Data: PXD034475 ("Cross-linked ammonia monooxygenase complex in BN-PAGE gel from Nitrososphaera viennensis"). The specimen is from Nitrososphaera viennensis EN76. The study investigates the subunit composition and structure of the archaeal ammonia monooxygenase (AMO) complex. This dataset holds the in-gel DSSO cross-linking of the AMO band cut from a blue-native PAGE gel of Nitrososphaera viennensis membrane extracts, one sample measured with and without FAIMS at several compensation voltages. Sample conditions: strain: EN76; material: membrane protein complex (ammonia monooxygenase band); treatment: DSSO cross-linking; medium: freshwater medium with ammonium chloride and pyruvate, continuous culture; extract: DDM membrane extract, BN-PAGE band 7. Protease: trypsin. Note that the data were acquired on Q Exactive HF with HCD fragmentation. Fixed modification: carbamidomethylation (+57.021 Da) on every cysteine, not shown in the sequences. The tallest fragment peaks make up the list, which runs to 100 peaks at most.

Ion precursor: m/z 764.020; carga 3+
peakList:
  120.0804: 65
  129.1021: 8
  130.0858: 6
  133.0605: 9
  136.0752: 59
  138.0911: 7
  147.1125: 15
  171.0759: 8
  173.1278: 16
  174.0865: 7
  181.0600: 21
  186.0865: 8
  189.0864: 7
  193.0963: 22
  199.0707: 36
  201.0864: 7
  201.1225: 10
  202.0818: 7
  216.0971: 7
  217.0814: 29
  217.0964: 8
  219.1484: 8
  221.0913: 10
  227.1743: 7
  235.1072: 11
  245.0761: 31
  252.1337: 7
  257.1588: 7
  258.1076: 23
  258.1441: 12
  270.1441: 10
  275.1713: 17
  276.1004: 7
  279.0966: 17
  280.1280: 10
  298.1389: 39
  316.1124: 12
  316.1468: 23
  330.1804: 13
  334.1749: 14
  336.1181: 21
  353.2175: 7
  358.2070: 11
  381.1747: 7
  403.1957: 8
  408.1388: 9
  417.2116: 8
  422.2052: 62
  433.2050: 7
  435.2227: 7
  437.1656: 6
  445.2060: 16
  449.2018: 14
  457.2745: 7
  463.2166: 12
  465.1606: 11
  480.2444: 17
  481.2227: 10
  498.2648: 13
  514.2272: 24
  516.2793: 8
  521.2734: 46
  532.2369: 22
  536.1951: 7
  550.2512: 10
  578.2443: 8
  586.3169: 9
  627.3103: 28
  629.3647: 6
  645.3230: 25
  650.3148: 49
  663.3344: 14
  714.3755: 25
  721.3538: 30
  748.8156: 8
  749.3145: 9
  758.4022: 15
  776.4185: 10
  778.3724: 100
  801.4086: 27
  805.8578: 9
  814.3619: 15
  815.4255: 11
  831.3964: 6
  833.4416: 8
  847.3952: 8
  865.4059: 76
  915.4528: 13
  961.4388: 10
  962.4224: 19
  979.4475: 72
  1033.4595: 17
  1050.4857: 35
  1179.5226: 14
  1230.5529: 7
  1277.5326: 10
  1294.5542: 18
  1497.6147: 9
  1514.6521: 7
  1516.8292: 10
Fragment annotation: {"y1": 147.1125, "y2": 275.1713, "y2^2+": 138.0911, "y3": 422.2052, "y4": 521.2734, "y5": 650.3148, "y6": 721.3538, "y7": 778.3724, "y8": 865.4059, "y8^2+": 433.2050, "y9": 979.4475, "y10": 1050.4857, "y11": 1179.5226, "y12": 1294.5542, "y14": 1514.6521, "y15^2+": 814.3619, "b2": 217.0814, "b3": 316.1468, "b4": 463.2166, "b5": 550.2512, "b6": 663.3344, "b7": 776.4185, "b8": 833.4416, "y1-H2O": 129.1021, "y1-NH3": 130.0858, "y2-H2O": 257.1588, "y2-NH3": 258.1441, "y3-CH4SO": 358.2070, "y4-CH4SO": 457.2745, "y5-CH4SO": 586.3169, "y7-CH4SO": 714.3755, "y7-NH3^2+": 381.1747, "y8-CH4SO": 801.4086, "y8-H2O": 847.3952, "y9-CH4SO": 915.4528, "y9-H2O": 961.4388, "y9-NH3": 962.4224, "y9-H2O^2+": 481.2227, "y10-NH3": 1033.4595, "y12-CH4SO": 1230.5529, "y12-NH3": 1277.5326, "y14-NH3": 1497.6147, "y14-H2O^2+": 748.8156, "y14-NH3^2+": 749.3145, "y15-NH3^2+": 805.8578, "b2-H2O": 199.0707, "b3-H2O": 298.1389, "b4-H2O": 445.2060, "b5-H2O": 532.2369, "b6-H2O": 645.3230, "b7-H2O": 758.4022, "b8-H2O": 815.4255, "a2": 189.0864, "a4": 435.2227, "internal SI-CO": 173.1278, "internal NS-CO": 174.0865, "internal AN": 186.0865, "internal GY-CO": 193.0963, "internal EA": 201.0864, "internal SI": 201.1225, "internal NS": 202.0818, "internal SGA": 216.0971, "internal FS-H2O": 217.0964, "internal GY": 221.0913, "internal IL": 227.1743, "internal FS": 235.1072, "internal DE": 245.0761, "internal GAE": 258.1076, "internal M(ox)Q": 276.1004, "internal YD": 279.0966, "internal DEA": 316.1124, "internal SVF": 334.1749, "internal GYD": 336.1181, "internal YDE": 408.1388, "internal LGYD": 449.2018, "internal GYDE": 465.1606, "Imm-F": 120.0804, "Imm-Y": 136.0752}
Candidates, best first:
- ESVFSILGYDEANSGAEVM(ox)QK - very strong, 99%
PTMs: oxidation on M19
Elemental formula: C98H152N24O37S
Matched intensity: 86%
Cleavages seen: 19 of 20
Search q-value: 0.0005
Organism: Nitrososphaera viennensis
Measured neutral mass: 2289.038 Da